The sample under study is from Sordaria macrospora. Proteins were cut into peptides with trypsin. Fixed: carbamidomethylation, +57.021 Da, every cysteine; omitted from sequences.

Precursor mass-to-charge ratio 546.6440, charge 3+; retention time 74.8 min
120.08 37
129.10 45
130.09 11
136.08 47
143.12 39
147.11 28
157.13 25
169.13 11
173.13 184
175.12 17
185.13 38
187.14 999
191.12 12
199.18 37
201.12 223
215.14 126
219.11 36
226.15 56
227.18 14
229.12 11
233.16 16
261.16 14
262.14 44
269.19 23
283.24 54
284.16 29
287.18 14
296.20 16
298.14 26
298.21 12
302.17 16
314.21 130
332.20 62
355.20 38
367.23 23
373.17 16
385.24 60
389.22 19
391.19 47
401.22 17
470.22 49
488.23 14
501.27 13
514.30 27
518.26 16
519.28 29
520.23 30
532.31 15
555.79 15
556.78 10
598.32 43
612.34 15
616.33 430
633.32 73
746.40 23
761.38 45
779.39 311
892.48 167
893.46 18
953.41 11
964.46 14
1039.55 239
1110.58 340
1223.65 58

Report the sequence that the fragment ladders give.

In neutral form, the 3+ precursor at m/z 546.6440 has a mass of 1636.910 Da.

Reading from the C-terminal end, the y series starts at water plus a proton (19.018):
y1 147.11: +128.09 = K
y2 262.14: +115.03 = D
y4 519.28: +257.14 = a gap, perhaps E + K, or R + T
y5 616.33: +97.05 = P
y6 779.39: +163.06 = Y
y7 892.48: +113.09 = L/I
y8 1039.55: +147.07 = F
y9 1110.58: +71.03 = A
y10 1223.65: +113.07 = L/I
Subtracting the last y ion from MH+: 414.27 = residues not identified by this step

b ladder from the N-terminus, baseline proton = 1.007:
b2 215.14: +214.13 = a gap, perhaps L/I + T
b3 302.17: +87.03 = S

Between the cleavages of b 302.17 and y 1223.65, by the precursor mass: 113.10 = L/I

So far the sequence reads <gap 214.13>SLLAFLYP<gap 257.14>DK, with masses in place of the unread parts. I and L are not distinguished.

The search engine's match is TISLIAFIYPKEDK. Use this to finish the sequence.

The gap of 214.13 is TI, calculated 214.132.
The gap of 257.14 is KE, calculated 257.138.
Whole peptide: calculated 1636.908 Da, measured 1636.910.

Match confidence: almost certain, 99%
Labelled peaks:
187.14  a2
616.33  y5
1110.58  y9
779.39  y6
1039.55  y8
201.12  internal IS
173.13  internal IS-CO
892.48  y7
314.21  internal ISL
215.14  b2
332.20  internal IAF
385.24  internal SLIA
1223.65  y10
226.15  internal PK
470.22  internal PKED
136.08  immonium Y
761.38  y6-H2O
129.10  y1-H2O
262.14  y2
598.32  y5-H2O
355.20  internal PKE
185.13  internal IA
199.18  internal LI-CO
219.11  internal AF
284.16  b3-H2O
519.28  y4
147.11  y1
157.13  internal IA-CO
746.40  b13^2+
389.22  internal YPK
233.16  internal FI-CO
373.17  y3-H2O
296.20  internal ISL-H2O
518.26  internal YPKE
302.17  b3
555.79  y9^2+
612.34  y10^2+
227.18  internal LI
261.16  internal FI
501.27  y4-H2O
298.21  internal LIA
191.12  internal AF-CO
130.09  y1-NH3